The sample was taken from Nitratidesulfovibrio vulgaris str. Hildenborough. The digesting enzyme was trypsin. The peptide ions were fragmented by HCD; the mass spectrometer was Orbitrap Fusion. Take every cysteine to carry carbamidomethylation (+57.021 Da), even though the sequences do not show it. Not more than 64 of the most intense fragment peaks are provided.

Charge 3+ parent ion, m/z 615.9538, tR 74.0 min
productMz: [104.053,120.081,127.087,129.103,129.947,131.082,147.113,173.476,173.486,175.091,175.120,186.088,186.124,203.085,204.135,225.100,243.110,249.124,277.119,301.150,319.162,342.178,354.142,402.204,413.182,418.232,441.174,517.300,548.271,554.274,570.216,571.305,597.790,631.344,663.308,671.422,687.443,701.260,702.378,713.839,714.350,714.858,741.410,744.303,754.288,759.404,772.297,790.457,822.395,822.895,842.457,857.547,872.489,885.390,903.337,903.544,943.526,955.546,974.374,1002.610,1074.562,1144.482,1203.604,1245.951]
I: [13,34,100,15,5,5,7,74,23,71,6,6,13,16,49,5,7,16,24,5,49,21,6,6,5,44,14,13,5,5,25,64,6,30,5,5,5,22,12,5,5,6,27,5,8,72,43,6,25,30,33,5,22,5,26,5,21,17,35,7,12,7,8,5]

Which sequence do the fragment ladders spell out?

The precursor at m/z 615.9538, charge 3+, has a neutral mass of 1844.840 Da.

Here is the y series, read from the C-terminus and starting from water plus a proton (19.018):
y1 147.113: +128.095 = K
y2 204.135: +57.022 = G
y3 319.162: +115.027 = D
y4 418.232: +99.070 = V
y5 517.300: +99.068 = V
y6 631.344: +114.044 = N
y7 702.378: +71.034 = A
y8 759.404: +57.026 = G
y9 872.489: +113.085 = L/I
y10 943.526: +71.037 = A
y11 1074.562: +131.036 = M
y12 1203.604: +129.042 = E
The gap from the last y ion to the whole peptide (MH+) is 642.24, which corresponds to an unread stretch

b series (read from the N-terminus; start 1.007, a proton):
b2 203.085: +202.078 = possibly A + M, or D + S, or T + T
b(n) 772.297: +569.212 = an unread stretch
b(n) 903.337: +131.040 = M
b(n) 974.374: +71.037 = A
b(n) 1144.482: +170.108 = possibly A + V, or G + L/I

The complement of y 1203.604 lies 440.17 from b 203.085: an unread stretch

The steps fix <202.078><440.17>EMALGANVVDGK, where a mass stands for residues that they leave open. I and L are not distinguished.

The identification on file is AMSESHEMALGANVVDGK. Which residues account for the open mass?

AM accounts for the 202.078 gap (calc. 202.078).
SESH accounts for the 440.17 gap (calc. 440.166).
The whole peptide comes to 1844.840 Da, against 1844.840 measured.

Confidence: very high
Identified fragments:
- y1, 147.11
- y2, 204.14
- y3, 319.16
- y4, 418.23
- y5, 517.30
- y6, 631.34
- y7, 702.38
- y8, 759.40
- y9, 872.49
- y10, 943.53
- y11, 1074.56
- y12, 1203.60
- y14^2, 714.35
- y16^2, 822.40
- b2, 203.09
- b7, 772.30
- b8, 903.34
- b9, 974.37
- b11, 1144.48
- y1-H2O, 129.10
- y2-H2O, 186.12
- y3-H2O, 301.15
- b7-H2O, 754.29
- a2, 175.09
- a7, 744.30
- internal AN, 186.09
- internal SH, 225.10
- internal GAN, 243.11
- internal GANV, 342.18
- internal ESH, 354.14
- internal SESH, 441.17
- M immonium, 104.05
- y14^2 iso1, 714.86
- y16^2 iso1, 822.90